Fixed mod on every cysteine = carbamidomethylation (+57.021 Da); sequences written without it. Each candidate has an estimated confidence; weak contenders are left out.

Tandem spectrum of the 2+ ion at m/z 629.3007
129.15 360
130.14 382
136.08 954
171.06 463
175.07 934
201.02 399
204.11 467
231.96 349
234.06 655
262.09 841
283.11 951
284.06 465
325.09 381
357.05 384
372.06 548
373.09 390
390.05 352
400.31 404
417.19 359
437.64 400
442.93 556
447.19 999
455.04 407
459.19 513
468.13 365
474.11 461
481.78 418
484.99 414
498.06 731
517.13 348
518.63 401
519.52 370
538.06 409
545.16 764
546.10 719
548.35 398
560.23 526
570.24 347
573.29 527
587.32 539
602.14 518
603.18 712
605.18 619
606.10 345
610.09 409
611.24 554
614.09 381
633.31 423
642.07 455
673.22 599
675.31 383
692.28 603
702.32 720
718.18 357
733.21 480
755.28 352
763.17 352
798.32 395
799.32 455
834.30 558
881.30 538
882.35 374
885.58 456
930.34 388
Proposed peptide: NFCYLIGENK
Confidence in the match: 90%
Formula: C56H84N14O17S
Calculated monoisotopic mass: 1256.5860 Da
Mass error: +0.7 ppm
Intensity explained: 15%
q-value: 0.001
Protein match: uroporphyrinogen-III C-methyltransferase (Tery_3325, Q10Z96)
Protein positions: 449-458
Species: Trichodesmium erythraeum
Observed mass: 1256.587 Da
Order not fixed by the main ion series: N1-F2, C3-Y4, E8-K10
Marked peaks:
390.05 → y3 +ENK
447.19 → y4 +G
560.23 → y5 +I
673.22 → y6 +L
262.09 → b2 +NF
234.06 → a2
136.08 → imm Y

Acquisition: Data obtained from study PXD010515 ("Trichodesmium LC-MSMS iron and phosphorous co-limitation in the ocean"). The biological source of the sample is Trichodesmium erythraeum IMS101. Sample conditions: strain: IMS101. Protein cleavage by trypsin. The data come from Orbitrap Fusion. Fragments were measured at unit resolution, so match them within 0.5 m/z.